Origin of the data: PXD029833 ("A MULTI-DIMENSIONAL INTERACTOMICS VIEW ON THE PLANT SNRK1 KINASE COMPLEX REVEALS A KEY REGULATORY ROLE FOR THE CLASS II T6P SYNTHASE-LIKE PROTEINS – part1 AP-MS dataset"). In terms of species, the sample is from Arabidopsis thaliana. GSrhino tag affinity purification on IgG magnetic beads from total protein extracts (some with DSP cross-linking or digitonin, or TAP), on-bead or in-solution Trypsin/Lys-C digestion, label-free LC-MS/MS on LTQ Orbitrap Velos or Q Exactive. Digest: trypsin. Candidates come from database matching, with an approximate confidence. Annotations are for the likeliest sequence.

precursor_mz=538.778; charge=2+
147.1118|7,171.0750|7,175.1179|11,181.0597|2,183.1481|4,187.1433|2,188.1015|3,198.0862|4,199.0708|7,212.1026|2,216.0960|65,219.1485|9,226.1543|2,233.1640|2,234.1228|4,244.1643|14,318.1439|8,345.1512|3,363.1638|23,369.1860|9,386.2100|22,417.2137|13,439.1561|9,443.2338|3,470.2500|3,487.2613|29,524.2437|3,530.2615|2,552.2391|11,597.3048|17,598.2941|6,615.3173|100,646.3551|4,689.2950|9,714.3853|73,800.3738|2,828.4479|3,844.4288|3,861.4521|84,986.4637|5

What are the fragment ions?
- 175.1179: y1
- 386.2100: y3
- 487.2613: y4
- 615.3173: y5
- 714.3853: y6
- 861.4521: y7
- 216.0960: b2
- 363.1638: b3
- 369.1860: y3-NH3
- 597.3048: y5-H2O
- 598.2941: y5-NH3
- 844.4288: y7-NH3
- 198.0862: b2-H2O
- 199.0708: b2-NH3
- 345.1512: b3-H2O
- 188.1015: a2
- 530.2615: precursor-NH3^2
- 212.1026: internal-PN

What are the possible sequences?
TNFVQTPNR
Confidence in the match: very strong, 99%
Competing matches: n/a

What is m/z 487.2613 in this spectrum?
The m/z 487.2613 peak is y4, meaning the last 4 residues (TPNR), charge 1+.

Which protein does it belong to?
N6-adenosine-methyltransferase non-catalytic subunit MTB (MTB, Q94AI4), residues 383 to 391; number of other genes with the same peptide: 3.

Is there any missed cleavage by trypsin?
No, none.

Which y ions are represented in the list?
y1, y3, y4, y5, y6 and y7.